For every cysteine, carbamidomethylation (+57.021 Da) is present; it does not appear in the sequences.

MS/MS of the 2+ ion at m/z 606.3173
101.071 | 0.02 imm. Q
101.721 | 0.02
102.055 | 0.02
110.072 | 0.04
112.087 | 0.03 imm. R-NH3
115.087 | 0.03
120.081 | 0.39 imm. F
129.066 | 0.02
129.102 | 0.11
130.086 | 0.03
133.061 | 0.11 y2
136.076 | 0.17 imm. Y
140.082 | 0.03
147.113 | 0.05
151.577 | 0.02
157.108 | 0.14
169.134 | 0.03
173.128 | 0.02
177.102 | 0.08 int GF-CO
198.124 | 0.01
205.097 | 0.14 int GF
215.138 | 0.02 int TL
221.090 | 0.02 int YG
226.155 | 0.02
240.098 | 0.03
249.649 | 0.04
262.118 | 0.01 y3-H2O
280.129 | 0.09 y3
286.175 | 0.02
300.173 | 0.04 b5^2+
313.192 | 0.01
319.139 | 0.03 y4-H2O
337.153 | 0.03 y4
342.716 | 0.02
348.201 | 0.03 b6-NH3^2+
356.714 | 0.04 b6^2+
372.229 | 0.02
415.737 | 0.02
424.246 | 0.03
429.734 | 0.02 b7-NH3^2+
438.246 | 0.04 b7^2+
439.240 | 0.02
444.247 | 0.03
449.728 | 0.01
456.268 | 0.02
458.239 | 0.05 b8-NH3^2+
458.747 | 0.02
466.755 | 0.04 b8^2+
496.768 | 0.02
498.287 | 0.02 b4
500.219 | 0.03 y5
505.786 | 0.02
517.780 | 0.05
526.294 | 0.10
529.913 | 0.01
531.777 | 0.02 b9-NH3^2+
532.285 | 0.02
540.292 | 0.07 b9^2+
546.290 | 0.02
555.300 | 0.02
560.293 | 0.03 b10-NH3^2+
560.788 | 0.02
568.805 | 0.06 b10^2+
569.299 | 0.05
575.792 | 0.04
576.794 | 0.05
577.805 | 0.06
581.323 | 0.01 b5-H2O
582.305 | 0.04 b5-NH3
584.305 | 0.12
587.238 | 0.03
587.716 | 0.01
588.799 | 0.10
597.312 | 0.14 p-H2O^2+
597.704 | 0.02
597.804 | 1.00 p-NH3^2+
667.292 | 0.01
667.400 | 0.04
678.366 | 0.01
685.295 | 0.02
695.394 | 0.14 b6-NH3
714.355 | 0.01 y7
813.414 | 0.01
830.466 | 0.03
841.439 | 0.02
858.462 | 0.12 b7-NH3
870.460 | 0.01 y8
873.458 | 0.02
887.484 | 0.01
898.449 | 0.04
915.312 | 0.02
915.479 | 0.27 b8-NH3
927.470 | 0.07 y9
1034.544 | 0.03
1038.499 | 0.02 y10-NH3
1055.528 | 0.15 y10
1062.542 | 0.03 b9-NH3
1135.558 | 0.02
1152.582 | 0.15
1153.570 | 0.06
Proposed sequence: RQGRTLYGFGG (prob. 99%)
Calculated mass: 1210.6207 Da; Matched intensity: 63%; Bond coverage: 10 of 10; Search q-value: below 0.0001; Source protein: Histone H4 (H4C1, P62805); Species: Homo sapiens

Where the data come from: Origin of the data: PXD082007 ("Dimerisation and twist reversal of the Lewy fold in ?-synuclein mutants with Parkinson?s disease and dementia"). Sample from Homo sapiens. Recorded for this sample: material: brain; extract: sarkosyl-insoluble fraction; clinical group: Parkinson's disease; method: label-free LC-MS/MS, Q Exactive Plus. The protease here was trypsin. Fragmentation by HCD.